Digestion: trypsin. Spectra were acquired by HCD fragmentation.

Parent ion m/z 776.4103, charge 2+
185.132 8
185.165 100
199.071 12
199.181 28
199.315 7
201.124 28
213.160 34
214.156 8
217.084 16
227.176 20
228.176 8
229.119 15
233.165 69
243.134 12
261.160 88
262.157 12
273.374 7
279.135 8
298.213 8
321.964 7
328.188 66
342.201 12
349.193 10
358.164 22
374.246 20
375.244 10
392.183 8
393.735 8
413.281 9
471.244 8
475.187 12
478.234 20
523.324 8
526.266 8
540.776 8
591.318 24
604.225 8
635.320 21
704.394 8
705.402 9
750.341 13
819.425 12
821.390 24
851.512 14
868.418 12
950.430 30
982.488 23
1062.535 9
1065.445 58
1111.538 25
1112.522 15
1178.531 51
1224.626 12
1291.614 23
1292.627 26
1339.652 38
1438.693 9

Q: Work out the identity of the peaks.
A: 349.193 (y3), 478.234 (y4), 591.318 (y5), 704.394 (y6), 819.425 (y7), 982.488 (y8), 1111.538 (y9), 1224.626 (y10), 1339.652 (y11), 1438.693 (y12), 213.160 (b2), 328.188 (b3), 185.165 (a2), 342.201 (internal-DLI), 358.164 (internal-DLE), 392.183 (internal-YDL), 471.244 (internal-DLIE)

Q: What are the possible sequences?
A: {"LVDLEYDLIEAMK": 0.90}
Another precursor seems to contribute: LFILDEADEMLSR (2+, m/z 776.39): 261.160 (b2), 374.246 (b3), 635.320 (y5), 950.430 (y8), 1178.531 (y10), 1291.614 (y11)